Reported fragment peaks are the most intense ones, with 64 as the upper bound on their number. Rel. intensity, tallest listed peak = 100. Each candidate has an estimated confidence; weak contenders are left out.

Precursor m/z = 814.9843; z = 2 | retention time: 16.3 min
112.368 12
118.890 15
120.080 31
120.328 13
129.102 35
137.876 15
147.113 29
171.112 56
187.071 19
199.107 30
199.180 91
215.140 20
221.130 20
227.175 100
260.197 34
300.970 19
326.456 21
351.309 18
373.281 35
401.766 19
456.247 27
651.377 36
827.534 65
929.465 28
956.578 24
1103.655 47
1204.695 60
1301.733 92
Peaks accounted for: 147.11 = y1 +K, 260.20 = y2 +L, 373.28 = y3 +L, 827.53 = y8, 956.58 = y9 +E, 1103.66 = y10 +F, 1204.70 = y11 +T, 1301.73 = y12 +P, 651.38 = y12 2+, 227.18 = b2 +LL, 129.10 = y1-H2O, 199.18 = a2, 171.11 = int GI, 187.07 = int EG, 199.11 = int TP, 215.14 = int LT, 120.08 = imm(F)
Putative peptide: LLTPTFEGINGLLLK (very strong, 99%)
PTMs: none | Chemical formula: C77H129N17O21 | Theoretical neutral mass: 1627.9549 Da | Mass error: -0.5 ppm | Intensity explained: 80% | Backbone bonds with an ion: 9 of 14

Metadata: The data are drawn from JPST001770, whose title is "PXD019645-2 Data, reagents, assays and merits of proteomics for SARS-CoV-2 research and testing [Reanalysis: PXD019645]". Peptides were generated by digestion with trypsin. The peptides were measured on Orbitrap Fusion Lumos.